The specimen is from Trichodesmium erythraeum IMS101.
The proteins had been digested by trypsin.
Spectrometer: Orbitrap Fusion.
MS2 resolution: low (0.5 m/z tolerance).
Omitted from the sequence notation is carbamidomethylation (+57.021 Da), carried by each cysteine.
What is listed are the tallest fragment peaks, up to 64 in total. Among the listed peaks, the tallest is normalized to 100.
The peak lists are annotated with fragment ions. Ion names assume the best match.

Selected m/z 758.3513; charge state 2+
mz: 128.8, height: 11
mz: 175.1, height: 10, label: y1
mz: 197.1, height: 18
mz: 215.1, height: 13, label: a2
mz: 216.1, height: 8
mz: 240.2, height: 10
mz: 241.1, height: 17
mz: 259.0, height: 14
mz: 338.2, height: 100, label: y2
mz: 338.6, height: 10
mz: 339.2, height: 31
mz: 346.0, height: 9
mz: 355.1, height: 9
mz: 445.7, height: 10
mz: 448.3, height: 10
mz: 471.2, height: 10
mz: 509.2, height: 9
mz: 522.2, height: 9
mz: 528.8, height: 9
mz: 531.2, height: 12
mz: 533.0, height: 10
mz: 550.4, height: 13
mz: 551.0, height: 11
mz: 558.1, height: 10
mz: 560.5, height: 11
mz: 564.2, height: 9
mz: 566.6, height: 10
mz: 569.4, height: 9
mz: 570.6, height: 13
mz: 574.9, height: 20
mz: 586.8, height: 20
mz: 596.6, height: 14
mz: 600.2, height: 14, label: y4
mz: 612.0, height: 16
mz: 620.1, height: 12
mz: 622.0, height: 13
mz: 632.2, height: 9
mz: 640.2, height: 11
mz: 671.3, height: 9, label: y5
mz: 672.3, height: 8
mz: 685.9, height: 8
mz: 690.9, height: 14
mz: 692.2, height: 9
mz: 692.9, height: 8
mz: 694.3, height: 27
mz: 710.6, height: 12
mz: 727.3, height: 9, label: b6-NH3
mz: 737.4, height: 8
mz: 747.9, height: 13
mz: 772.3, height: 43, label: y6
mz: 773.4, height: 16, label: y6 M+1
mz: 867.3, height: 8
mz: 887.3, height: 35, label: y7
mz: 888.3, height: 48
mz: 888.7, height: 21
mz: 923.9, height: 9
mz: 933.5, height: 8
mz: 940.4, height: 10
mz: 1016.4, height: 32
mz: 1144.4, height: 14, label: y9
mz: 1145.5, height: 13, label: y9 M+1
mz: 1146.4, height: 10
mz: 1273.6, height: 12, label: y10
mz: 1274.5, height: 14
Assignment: EIEEKDTAFDYR (0.98)
Chemical formula: C66H98N16O25; Theoretical neutral mass: 1514.6889 Da; Mass error: -0.6 ppm; Protein: Hemolysin-type calcium-binding region (Tery_0424, Q119E0); Precursor neutral mass: 1514.688 Da; Order not shown by the fragments: E1-I2, E4-K5, F9-D10